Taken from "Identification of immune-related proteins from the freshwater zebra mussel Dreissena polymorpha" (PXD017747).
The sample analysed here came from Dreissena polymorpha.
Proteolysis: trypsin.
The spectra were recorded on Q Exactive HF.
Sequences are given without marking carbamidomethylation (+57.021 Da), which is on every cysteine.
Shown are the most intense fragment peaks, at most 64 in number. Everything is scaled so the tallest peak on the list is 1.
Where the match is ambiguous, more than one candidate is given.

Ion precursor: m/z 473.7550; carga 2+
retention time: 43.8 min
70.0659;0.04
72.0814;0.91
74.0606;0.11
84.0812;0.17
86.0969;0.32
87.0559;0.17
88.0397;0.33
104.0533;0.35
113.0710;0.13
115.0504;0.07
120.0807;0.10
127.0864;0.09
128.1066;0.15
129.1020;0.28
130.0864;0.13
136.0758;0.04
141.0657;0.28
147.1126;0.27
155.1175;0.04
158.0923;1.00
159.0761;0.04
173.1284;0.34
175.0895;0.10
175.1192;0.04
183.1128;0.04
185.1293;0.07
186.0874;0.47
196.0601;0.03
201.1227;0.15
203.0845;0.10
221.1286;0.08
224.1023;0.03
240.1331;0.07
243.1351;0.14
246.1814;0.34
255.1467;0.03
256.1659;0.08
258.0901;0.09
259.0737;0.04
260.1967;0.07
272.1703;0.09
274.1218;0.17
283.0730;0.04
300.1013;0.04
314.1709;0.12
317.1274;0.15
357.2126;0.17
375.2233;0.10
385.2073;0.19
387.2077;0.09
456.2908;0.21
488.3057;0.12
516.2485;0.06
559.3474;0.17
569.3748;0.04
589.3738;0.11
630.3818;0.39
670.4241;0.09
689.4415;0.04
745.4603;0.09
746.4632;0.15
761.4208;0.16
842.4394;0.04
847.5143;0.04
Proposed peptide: NAMAALEVK
Match confidence: 0.99
Not ruled out: nothing close
Modifications: none; Formula: C40H71N11O13S; Mass error: +0.1 ppm; Intensity explained: 66%; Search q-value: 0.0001; Organism: Dreissena polymorpha; Precursor neutral mass: 945.495 Da; Order not fixed by the main ion series: N1-A2
Labelled peaks: 147.1126 -> y1 +K, 246.1814 -> y2 +V, 375.2233 -> y3 +E, 488.3057 -> y4 +L, 559.3474 -> y5 +A, 630.3818 -> y6 +A, 761.4208 -> y7 +M, 186.0874 -> b2 +NA, 317.1274 -> b3 +M, 129.1020 -> y1-H2O, 130.0864 -> y1-NH3, 357.2126 -> y3-H2O, 300.1013 -> b3-NH3, 87.0559 -> a1, 158.0923 -> a2, 175.0895 -> int AM-CO, 185.1293 -> int AL, 203.0845 -> int AM, 243.1351 -> int LE, 256.1659 -> int AAL, 274.1218 -> int AMA, 314.1709 -> int ALE, 385.2073 -> int AALE, 387.2077 -> int MAAL, 72.0814 -> imm. V, 84.0812 -> imm. K-NH3, 86.0969 -> imm. L/I, 104.0533 -> imm. M